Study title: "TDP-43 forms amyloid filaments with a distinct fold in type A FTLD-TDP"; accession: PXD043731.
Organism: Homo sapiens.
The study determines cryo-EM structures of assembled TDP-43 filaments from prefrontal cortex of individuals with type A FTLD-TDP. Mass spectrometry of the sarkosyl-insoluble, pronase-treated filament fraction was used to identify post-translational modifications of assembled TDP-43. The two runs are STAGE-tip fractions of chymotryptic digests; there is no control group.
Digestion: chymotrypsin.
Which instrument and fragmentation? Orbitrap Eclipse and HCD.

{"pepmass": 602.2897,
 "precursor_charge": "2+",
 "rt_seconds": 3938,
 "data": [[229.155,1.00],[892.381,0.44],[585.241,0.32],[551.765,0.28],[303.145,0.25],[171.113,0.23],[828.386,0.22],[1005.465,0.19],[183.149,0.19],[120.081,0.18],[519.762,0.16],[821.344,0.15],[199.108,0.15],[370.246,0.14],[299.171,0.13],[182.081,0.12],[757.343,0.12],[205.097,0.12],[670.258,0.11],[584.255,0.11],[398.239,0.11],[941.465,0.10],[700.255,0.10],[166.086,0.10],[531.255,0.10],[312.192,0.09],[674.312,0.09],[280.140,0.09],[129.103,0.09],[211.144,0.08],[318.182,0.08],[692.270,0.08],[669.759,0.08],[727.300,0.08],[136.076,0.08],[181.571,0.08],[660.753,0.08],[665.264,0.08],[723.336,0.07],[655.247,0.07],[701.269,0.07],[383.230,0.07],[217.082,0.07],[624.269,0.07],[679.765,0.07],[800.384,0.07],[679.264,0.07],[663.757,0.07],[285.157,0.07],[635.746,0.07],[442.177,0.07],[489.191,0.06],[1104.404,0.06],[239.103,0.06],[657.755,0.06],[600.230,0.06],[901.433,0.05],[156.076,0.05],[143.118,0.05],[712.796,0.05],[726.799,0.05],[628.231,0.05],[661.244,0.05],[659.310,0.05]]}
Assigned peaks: 166.086: y1 +F; 303.145: y2 +H; 674.312: y5 +EIE; 821.344: y6 +M[Oxidation]; 892.381: y7 +A; 1005.465: y8 +I; 551.765: y9++ +P; 199.108: b2 +TP; 312.192: b3 +I; 383.230: b4 +A; 659.310: b6 +M[Oxidation]E; 901.433: b8 +IE; 828.386: y7-CH4SO; 519.762: y9-CH4SO++; 171.113: a2; 120.081: imm F
Possible sequences:
1) TPIAM[Oxidation]EIEHF | very high, 99%
Modifications: oxidation on M5; Matched intensity: 35%; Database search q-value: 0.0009; Source protein: Sodium/potassium-transporting ATPase subunit alpha-2 (ATP1A2, P50993); Measured neutral mass: 1202.565 Da; Order not fixed by the main ion series: I7-E8